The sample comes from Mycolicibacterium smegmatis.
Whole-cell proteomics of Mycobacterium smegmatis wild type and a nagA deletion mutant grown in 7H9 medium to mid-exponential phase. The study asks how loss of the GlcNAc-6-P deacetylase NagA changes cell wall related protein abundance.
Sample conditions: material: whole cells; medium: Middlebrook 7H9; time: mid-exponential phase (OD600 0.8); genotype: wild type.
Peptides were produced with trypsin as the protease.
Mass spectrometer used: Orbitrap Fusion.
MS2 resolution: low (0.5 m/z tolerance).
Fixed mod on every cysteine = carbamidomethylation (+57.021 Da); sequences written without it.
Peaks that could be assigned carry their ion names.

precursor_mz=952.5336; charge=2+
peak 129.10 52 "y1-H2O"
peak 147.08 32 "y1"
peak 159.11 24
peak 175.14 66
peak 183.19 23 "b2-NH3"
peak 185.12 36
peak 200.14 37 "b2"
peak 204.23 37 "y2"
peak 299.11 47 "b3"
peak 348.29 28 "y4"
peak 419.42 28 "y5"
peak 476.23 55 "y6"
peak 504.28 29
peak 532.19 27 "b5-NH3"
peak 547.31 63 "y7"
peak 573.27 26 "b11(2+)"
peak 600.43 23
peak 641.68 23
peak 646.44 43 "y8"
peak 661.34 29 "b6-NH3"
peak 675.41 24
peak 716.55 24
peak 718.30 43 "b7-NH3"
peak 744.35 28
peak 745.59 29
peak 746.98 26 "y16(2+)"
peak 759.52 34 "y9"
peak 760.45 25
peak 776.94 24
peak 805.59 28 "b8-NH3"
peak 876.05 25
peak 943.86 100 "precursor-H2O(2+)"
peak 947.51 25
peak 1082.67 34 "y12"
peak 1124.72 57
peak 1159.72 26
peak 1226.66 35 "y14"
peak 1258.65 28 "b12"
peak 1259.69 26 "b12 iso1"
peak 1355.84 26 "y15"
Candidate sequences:
* QAVLHEGSPLLIVAGAGSGK - very strong, 99%
PTMs: none
Elemental formula: C84H142N24O26
Theoretical neutral mass: 1903.0527 Da
Precursor error: -0.0 ppm
Explained intensity: 65%
Backbone bonds with an ion: 14 of 19
Taxon: Mycolicibacterium smegmatis
Precursor neutral mass: 1903.053 Da
Order not shown by the fragments: Q1-A2, G7-S8, P9-L11, G17-S18